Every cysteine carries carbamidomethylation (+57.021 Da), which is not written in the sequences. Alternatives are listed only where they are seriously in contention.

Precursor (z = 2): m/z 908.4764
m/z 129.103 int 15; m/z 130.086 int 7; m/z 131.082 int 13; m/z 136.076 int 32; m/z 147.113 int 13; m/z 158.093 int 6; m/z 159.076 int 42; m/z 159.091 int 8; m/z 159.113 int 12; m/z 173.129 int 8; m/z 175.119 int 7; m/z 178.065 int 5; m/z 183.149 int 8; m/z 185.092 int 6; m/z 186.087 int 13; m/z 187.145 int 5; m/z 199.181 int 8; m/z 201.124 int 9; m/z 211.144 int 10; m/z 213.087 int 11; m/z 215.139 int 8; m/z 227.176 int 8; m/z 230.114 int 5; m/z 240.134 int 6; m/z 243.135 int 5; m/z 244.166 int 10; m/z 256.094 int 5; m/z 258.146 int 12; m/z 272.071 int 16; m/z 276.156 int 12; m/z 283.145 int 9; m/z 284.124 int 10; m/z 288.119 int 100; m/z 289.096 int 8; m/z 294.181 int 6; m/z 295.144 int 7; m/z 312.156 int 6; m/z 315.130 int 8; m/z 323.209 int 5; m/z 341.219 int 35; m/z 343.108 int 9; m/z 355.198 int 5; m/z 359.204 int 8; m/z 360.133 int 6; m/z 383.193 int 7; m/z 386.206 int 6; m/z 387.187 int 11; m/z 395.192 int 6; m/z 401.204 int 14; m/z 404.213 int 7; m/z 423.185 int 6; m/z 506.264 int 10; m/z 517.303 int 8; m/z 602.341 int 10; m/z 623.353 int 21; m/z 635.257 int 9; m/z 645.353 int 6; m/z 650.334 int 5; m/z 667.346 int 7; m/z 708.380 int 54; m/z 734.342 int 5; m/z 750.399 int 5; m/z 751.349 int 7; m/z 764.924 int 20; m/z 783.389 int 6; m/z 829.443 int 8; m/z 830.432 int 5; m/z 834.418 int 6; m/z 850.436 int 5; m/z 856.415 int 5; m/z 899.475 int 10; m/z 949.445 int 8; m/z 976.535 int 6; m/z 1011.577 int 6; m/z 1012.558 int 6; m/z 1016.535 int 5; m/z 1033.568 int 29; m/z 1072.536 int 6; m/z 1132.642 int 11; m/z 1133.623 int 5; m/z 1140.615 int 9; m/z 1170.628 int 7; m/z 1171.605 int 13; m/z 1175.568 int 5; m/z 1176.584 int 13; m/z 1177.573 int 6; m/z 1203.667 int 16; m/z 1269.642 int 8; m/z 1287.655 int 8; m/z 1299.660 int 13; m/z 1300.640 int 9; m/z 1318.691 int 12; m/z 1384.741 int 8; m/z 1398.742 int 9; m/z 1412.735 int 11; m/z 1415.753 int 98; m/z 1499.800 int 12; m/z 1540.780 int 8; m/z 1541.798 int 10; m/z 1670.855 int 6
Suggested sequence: no peptide assigned

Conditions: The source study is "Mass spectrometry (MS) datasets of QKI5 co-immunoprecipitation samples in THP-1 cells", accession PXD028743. Organism(s): Homo sapiens. Recorded for this sample: strain: THP-1; material: nuclear lysate; treatment: anti-QKI5 immunoprecipitation. Protease for the digest: trypsin. Peptides were fragmented with HCD and the spectra were recorded on Q Exactive.